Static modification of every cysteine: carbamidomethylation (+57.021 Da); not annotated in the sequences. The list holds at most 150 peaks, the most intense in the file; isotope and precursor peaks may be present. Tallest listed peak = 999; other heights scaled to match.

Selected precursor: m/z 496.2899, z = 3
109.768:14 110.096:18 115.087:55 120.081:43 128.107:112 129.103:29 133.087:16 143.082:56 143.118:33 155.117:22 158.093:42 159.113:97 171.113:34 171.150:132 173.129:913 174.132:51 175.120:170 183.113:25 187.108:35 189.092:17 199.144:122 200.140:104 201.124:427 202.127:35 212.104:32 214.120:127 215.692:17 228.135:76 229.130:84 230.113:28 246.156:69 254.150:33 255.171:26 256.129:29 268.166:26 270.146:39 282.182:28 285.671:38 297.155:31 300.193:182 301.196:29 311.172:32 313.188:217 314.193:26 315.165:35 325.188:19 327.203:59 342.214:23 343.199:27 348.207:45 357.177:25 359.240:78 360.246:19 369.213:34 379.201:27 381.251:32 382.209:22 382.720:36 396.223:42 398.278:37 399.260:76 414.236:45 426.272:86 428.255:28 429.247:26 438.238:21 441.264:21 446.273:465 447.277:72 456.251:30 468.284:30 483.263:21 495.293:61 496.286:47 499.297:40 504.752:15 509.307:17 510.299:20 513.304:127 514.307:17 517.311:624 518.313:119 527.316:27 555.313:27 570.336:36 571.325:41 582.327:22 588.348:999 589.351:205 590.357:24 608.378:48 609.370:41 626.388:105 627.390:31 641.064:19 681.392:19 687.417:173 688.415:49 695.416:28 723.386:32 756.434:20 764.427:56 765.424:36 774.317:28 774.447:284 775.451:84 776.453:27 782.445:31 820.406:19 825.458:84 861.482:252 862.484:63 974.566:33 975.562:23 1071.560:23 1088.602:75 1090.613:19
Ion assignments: y1 +R (175.120); y2 +A (246.156); y3 +L (359.240); y4 +S (446.273); y5 +A (517.311); y6 +A (588.348); y7 +V (687.417); y8 +S (774.447); y9 +S (861.482); y10 +L (974.566); y11 +N (1088.602); b2 +TV (201.124); b3 +V (300.193); b4 +V (399.260); b5 +N (513.304); b6 +L (626.388); y1-NH3 (158.093); y2-NH3 (229.130); y3-NH3 (342.214); y4-NH3 (429.247); y5-H2O (499.297); y6-H2O (570.336); y6-NH3 (571.325); y6-H2O++ (285.671); y8-H2O (756.434); b2-H2O (183.113); b3-H2O (282.182); b4-H2O (381.251); b6-H2O (608.378); b7-H2O (695.416); b8-H2O (782.445); a2 (173.129); AA-CO internal (115.087); AA internal (143.082); VA-CO internal (143.118); SV-CO internal (159.113); VA internal (171.113); VV-CO internal (171.150); SV internal (187.108); VV internal (199.144); NL-CO internal (200.140); AAS-H2O internal (212.104); VN internal (214.120); NL internal (228.135); AAS internal (230.113); NLS-H2O internal (297.155); VVN internal (313.188); NLS internal (315.165); VNL internal (327.203); AASL internal (343.199); VNLS internal (414.236); VVNL internal (426.272); a2 iso1 (174.132); b2 iso1 (202.127); b3 iso1 (301.196); VVN internal iso1 (314.193); y3 iso1 (360.246); y4 iso1 (447.277); b5 iso1 (514.307); y5 iso1 (518.313); y6 iso1 (589.351); y6 iso2 (590.357); b6 iso1 (627.390); y7 iso1 (688.415); y8 iso1 (775.451); y8 iso2 (776.453); y9 iso1 (862.484); y10 iso1 (975.562)
Assignment: TVVVNLSSVAASLAR, probability 0.99
Modifications: none
Theoretical neutral mass: 1485.8515 Da
Backbone bonds with an ion: 13 of 14
Protein match: W2 domain-containing protein (FUG_LOCUS465461, A0A2H3HLK7)
Residues: 35-49
Species: Gibberella zeae
Residues whose order the peaks leave open: T1-V2

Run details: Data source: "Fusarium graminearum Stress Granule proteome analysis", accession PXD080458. The biological source of the sample is Fusarium graminearum. Recorded for this sample: extract: stress granule-enriched fraction. The proteins had been digested by trypsin. Instrument for these spectra: Q Exactive.